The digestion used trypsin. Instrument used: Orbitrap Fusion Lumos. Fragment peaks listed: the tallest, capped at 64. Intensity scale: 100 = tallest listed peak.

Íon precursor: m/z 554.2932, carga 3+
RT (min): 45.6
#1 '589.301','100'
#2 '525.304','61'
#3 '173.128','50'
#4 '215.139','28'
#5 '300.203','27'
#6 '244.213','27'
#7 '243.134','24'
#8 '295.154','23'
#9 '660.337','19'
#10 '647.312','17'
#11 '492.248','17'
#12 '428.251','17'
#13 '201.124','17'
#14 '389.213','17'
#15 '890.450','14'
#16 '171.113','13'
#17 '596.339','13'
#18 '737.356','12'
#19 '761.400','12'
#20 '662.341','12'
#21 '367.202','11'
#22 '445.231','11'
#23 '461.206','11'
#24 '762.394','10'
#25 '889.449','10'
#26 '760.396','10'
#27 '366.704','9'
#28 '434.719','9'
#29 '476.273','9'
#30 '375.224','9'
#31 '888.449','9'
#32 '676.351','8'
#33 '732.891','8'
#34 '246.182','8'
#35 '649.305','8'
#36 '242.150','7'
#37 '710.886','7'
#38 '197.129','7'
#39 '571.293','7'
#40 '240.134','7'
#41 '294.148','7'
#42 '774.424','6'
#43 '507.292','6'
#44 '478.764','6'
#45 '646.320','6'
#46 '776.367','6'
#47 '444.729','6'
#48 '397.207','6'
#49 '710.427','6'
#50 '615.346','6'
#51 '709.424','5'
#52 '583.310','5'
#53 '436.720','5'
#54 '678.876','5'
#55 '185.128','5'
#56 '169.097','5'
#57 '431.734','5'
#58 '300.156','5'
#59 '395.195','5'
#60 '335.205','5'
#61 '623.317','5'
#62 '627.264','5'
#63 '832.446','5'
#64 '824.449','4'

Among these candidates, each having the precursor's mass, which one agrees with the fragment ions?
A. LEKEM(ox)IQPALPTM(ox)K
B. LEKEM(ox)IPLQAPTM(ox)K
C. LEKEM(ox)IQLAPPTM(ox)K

C fits best. Counting the matched b and y ions gives 8 for A, 6 for B and 11 for C.

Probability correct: 99%
Fragment assignments: 294.148 [y2], 395.195 [y3], 492.248 [y4], 589.301 [y5], 295.154 [y5^2], 660.337 [y6], 243.134 [b2], 647.312 [b5], 760.396 [b6], 888.449 [b7], 444.729 [b7^2], 428.251 [y4-CH4SO], 525.304 [y5-CH4SO], 571.293 [y5-H2O], 596.339 [y6-CH4SO], 709.424 [y7-CH4SO], 583.310 [b5-CH4SO], 824.449 [b7-CH4SO], 215.139 [a2]